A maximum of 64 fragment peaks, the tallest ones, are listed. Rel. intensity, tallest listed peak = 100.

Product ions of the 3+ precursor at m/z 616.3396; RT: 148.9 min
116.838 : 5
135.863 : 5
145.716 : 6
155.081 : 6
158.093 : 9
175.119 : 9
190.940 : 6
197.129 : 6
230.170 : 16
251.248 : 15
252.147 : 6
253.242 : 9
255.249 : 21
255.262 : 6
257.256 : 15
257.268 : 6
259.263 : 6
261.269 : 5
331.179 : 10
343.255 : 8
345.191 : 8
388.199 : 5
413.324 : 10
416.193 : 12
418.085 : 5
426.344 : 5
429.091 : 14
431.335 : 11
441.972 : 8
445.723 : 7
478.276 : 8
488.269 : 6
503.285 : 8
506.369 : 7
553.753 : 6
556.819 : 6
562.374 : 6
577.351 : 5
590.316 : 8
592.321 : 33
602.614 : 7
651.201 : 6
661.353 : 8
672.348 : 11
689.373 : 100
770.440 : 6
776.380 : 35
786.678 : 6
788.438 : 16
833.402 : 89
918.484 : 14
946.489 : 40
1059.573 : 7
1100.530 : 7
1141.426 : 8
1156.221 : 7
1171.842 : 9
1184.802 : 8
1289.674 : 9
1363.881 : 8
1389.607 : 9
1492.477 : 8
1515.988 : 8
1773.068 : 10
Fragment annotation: 175.119 y1, 478.276 y4, 592.321 y6, 689.373 y7, 345.191 y7++, 788.438 y8, 343.255 b1, 503.285 b2, 590.316 b3, 661.353 b4, 776.380 b5, 833.402 b6, 946.489 b7, 1059.573 b8, 158.093 y1-NH3, 672.348 y7-NH3, 155.081 PG internal, 197.129 VP internal, 416.193 PGGFG internal, 230.170 intact tag
First choice: (tmt)-LC(cam)SADGILVPGGFGVR (confidence 99%)
Modifications: a TMT 6/10/11-plex tag on the N-terminus and carbamidomethylation on C2
Molecular formula: C79[13C]4H136N21[15N]O23S
Calculated monoisotopic mass: 1845.9974 Da
Error: -0.2 ppm
Share of listed intensity explained: 55%
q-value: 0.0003
Protein: CTP synthase (A0A3Q2FZT2)
Protein positions: 358-373
Species: Cyprinodon variegatus
Order not fixed by the main ion series: F13-V15

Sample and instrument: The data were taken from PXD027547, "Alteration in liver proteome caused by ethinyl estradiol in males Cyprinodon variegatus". The sample derives from Cyprinodon variegatus. Recorded for this sample: run type: fraction series; material: liver; sex: male; TMT mix: 5 ethinyl estradiol 100 ng/L pools and 5 solvent control (DMSO) pools; time: 7 days exposure. The peptides come from proteins digested with trypsin. Run on LTQ Orbitrap Elite.